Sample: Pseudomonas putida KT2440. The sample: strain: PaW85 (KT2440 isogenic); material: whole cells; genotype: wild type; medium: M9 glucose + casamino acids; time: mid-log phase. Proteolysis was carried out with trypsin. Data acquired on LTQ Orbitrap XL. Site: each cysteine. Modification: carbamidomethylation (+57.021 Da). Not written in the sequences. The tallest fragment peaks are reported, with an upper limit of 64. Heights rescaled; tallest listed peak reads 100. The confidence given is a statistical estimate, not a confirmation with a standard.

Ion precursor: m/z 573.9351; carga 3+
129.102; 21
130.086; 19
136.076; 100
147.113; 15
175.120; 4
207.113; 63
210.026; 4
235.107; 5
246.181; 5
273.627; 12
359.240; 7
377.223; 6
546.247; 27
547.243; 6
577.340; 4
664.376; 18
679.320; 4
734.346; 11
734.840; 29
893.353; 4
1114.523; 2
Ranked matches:
1. AYQDKGDDYSSIMVK, probability 99%
Chemical formula: C74H114N18O27S
Calculated monoisotopic mass: 1718.7822 Da
Share of listed intensity explained: 83%
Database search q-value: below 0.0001
Protein match: Methionine synthase (metH, Q88KB5)
Position in protein: 1079-1093
Observed mass: 1718.783 Da
Order not shown by the fragments: A1-Y2, D4-K5, G6-D8, S11-I12
Fragment ions: 129.102 -> y_1-H2O; 130.086 -> y_1-NH3; 136.076 -> Y immonium; 147.113 -> y_1; 207.113 -> a_2; 235.107 -> b_2; 246.181 -> y_2; 377.223 -> y_3; 577.340 -> y_5; 664.376 -> y_6; 679.320 -> y_12++; 734.346 -> y_13-H2O++; 734.840 -> y_13-NH3++; 893.353 -> b_8; 1114.523 -> y_10